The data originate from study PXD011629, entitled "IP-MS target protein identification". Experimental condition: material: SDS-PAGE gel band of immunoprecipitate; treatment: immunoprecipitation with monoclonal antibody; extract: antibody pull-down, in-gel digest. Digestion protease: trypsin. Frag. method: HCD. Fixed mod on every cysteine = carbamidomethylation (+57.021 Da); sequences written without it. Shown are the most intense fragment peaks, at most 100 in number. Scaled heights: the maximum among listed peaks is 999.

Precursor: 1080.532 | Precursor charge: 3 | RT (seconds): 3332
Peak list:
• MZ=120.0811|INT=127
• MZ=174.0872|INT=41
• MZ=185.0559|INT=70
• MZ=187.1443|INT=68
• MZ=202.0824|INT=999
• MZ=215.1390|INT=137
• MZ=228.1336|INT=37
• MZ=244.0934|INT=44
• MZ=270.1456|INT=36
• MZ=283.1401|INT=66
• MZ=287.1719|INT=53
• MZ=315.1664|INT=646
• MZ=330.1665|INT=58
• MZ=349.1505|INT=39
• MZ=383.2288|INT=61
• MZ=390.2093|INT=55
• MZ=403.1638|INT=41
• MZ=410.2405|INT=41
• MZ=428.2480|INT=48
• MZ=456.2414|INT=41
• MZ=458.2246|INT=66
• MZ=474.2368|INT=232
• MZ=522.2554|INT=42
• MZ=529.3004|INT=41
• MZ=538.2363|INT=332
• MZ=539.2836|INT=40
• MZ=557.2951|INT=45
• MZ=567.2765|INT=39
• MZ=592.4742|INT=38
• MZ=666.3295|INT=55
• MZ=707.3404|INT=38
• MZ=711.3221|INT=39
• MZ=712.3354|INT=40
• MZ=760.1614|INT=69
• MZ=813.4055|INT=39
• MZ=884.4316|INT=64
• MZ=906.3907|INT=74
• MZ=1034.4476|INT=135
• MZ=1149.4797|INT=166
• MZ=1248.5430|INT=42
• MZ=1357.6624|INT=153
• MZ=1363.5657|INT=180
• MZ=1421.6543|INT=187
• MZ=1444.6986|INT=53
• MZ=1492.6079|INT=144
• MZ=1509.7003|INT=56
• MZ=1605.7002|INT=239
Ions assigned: immonium F = 120.0811 | a2+ = 174.0872 | b2-NH3+ = 185.0559 | int. LT-CO = 187.1443 | b2+ = 202.0824 | int. LT = 215.1390 | int. NL = 228.1336 | int. QD = 244.0934 | int. PGQ = 283.1401 | a3+ = 287.1719 | b3+ = 315.1664 | int. FSN = 349.1505 | b4-H2O+ = 410.2405 | b4+ = 428.2480 | int. LTQD = 458.2246 | y4-CH4SO+ = 474.2368 | b5+ = 529.3004 | y4+ = 538.2363 | y5+ = 666.3295 | y11++ = 711.3221 | y6+ = 813.4055 | y11-CH4SO+ = 1357.6624 | y11+ = 1421.6543 | y12-CH4SO+ = 1444.6986
Match: SNLLTQDNGILTFSNLSPGQYYFKPM(+15.99)M(+15.99)K 0.90
Modified residues: oxidation on M26 and oxidation on M27
Elemental formula: C145H223N35O45S2
Monoisotopic mass: 3238.5679 Da
Explained intensity: 67%
Measured neutral mass: 3238.574 Da